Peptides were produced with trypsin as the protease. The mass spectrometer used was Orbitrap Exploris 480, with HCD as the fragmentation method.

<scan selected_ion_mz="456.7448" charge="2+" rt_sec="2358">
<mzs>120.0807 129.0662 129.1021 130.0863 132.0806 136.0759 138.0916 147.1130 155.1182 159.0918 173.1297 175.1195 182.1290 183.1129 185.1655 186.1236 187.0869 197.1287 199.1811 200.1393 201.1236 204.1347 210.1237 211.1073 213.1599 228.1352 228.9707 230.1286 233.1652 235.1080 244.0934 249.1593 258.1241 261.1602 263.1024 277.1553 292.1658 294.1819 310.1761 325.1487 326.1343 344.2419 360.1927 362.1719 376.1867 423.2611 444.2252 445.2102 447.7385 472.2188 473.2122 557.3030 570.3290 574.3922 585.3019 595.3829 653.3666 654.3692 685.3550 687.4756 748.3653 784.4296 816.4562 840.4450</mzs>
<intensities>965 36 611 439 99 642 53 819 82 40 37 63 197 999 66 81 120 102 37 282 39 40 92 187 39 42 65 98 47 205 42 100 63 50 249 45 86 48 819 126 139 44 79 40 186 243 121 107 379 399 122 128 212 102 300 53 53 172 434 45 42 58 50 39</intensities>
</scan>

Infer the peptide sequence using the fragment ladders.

From precursor m/z 456.7448 and charge 2+, the neutral mass comes to 911.475 Da.

The y ions, taken from the C-terminus, build up from water plus a proton (19.018):
y1 147.1130: +128.0952 = K
y2 310.1761: +163.0631 = Y
y3 423.2611: +113.0850 = L/I
y4 570.3290: +147.0679 = F
y5 685.3550: +115.0260 = D
y6 784.4296: +99.0746 = V
Delta mass, final y ion to intact peptide (MH+): 128.05 = Q

Result: QVDFLYK, 911.475 Da (calculated). The masses do not tell L from I, so that choice is not read from the ladders.

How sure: almost certain
Fragment matches: 120.08 (immonium F), 129.10 (y(1)-H2O), 130.09 (y(1)-NH3), 136.08 (immonium Y), 147.11 (y(1)), 200.14 (a(2)), 210.12 (b(2)-H2O), 211.11 (b(2)-NH3), 228.14 (b(2)), 233.17 (FL-CO internal), 235.11 (DF-CO internal), 261.16 (FL internal), 263.10 (DF internal), 277.16 (y(4)-NH3++), 292.17 (y(2)-H2O), 310.18 (y(2)), 325.15 (b(3)-H2O), 326.13 (b(3)-NH3), 362.17 (VDF internal), 376.19 (DFL internal), 423.26 (y(3)), 447.74 (p-H2O++), 472.22 (b(4)-H2O), 570.33 (y(4)), 585.30 (b(5)-H2O), 685.36 (y(5)), 748.37 (b(6)-H2O), 784.43 (y(6))